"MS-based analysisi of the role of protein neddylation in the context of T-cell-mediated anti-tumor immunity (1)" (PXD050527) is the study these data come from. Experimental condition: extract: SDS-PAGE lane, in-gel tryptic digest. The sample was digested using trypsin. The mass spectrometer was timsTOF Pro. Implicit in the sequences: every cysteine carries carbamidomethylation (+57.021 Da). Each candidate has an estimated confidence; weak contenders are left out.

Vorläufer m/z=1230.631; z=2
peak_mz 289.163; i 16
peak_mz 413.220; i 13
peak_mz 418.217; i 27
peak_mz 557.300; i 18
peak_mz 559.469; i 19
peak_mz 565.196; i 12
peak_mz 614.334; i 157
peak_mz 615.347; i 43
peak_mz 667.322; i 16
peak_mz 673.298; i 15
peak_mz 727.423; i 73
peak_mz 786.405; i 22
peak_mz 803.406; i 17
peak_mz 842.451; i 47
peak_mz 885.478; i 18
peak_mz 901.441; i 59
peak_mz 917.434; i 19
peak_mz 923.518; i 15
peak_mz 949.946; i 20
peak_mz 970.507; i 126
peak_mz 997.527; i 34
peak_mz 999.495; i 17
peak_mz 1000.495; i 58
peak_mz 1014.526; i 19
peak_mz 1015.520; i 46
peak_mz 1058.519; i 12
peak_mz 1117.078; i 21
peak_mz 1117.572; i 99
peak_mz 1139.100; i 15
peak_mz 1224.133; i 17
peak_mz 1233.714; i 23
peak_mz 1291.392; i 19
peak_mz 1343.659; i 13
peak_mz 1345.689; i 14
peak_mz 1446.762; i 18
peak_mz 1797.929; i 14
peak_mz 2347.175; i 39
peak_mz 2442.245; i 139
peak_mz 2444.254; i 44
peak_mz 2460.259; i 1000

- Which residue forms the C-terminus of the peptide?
  R, arginine.

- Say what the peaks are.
  y3 +GGR (289.163), y4 +E (418.217), y6 +PV (614.334), y7 +L (727.423), y8 +D (842.451), y10 +GA (970.507), y11 +F (1117.572), y13 +DL (1345.689), y14 +T (1446.762), y21^2 (1117.078), y22 +N (2347.175), b5 (557.300), b7 +QT (786.405), b8 +D (901.441), b9 +I (1014.526), b12 +TDL (1343.659), p (2460.259)

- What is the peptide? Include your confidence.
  {"INLSEQTDITDLFGADLPVEGGR": 0.99}

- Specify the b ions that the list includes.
  b5, b7, b8, b9 and b12.

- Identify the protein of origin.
  Midasin (Mdn1, A2ANY6), residues 1772 to 1794.

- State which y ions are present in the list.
  y3, y4, y6, y7, y8, y10, y11, y13, y14, y21 and y22.